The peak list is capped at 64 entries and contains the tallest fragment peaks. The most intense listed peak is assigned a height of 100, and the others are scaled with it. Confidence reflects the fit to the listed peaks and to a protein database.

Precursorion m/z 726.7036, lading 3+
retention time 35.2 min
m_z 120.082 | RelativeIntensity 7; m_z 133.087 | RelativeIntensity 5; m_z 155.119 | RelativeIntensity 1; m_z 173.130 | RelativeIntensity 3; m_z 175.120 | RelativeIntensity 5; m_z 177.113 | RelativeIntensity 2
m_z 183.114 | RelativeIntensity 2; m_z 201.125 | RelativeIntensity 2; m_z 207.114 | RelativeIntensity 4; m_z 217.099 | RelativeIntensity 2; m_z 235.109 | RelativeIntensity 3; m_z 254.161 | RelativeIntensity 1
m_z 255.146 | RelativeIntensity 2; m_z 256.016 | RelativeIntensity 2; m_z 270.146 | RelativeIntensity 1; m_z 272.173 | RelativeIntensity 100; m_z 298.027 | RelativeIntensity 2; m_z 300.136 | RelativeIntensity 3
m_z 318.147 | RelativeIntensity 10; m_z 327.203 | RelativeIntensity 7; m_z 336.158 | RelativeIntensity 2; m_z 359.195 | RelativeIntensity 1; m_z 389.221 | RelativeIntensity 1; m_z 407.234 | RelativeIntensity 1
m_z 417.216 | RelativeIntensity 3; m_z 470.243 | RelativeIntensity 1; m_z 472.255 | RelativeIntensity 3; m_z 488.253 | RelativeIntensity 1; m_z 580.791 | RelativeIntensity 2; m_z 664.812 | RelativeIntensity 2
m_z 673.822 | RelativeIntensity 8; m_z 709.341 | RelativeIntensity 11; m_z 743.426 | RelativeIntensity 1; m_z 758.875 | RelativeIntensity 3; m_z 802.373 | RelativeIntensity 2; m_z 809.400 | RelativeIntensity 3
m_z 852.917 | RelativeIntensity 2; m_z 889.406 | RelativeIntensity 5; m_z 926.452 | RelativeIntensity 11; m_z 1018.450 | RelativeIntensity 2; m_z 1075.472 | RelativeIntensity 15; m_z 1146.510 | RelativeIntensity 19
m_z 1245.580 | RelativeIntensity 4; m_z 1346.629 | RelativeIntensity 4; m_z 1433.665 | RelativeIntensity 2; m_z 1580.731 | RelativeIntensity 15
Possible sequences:
1) AVRFSTVAGESGSADTVRDPR	90%
Calculated monoisotopic mass: 2177.0825 Da
Precursor error: +3.0 ppm
Explained intensity: 67%
Bonds covered: 10 of 20
From protein: Catalase (CAT, P04040)
Protein positions: 110-130
Protein's organism: Homo sapiens
Order not fixed by the main ion series: A1-R3, G9-E10, S11-D15, T16-D19
Peak annotations: y2 = 272.173 | y18 2+ = 926.452 | y14 2+ = 709.341 | int FST-H2O = 318.147 | y13 2+ = 673.822 | Imm-F = 120.082 | y1 = 175.120 | y13 = 1346.629 | int FS-CO = 207.114 | y15 2+ = 758.875 | int TV-CO = 173.130 | y16 2+ = 809.400 | int FS = 235.109 | int DTVR = 472.255 | y13-H2O 2+ = 664.812 | int FS-H2O = 217.099 | y2-NH3 = 255.146 | int FST = 336.158 | y17 2+ = 852.917 | int TV-H2O = 183.114 | int TV = 201.125 | y11 2+ = 580.791 | int STVA = 359.195 | y6 = 743.426 | y2-H2O = 254.161

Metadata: The origin of the sample is Homo sapiens. Tandem mass spectra were obtained by HCD.